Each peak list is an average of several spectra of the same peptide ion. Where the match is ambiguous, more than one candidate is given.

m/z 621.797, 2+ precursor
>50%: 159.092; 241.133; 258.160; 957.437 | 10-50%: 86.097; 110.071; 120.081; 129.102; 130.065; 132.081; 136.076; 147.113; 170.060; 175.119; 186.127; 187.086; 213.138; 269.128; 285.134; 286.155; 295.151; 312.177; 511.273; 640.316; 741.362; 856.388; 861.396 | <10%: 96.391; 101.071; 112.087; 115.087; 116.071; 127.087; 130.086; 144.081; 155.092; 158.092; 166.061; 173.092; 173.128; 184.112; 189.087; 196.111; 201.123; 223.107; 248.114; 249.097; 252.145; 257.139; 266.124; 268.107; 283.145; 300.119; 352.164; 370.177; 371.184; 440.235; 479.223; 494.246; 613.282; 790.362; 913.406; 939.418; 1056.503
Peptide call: WVTDTEAQHR - very high, 99%
Modifications: none; Monoisotopic mass: 1241.5789 Da; Bond coverage: 9 of 9; Order not fixed by the main ion series: none
Annotated peaks:
101.07	Q immonium
110.07	H immonium
112.09	R-17 immonium
158.09	y1-17
159.09	W immonium
173.13	internal VT-28
175.12	y1
201.12	internal VT
258.16	a2
266.12	internal QH
286.16	b2
295.15	y2-17
312.18	y2
371.18	y6^2
440.24	y3
479.22	y8^2
494.25	y4-17
511.27	y4
613.28	p-17^2
640.32	y5
741.36	y6
856.39	y7
913.41	b8-18
939.42	y8-18
957.44	y8
1056.50	y9

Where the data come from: Organism: Escherichia coli. The fragments were produced by HCD.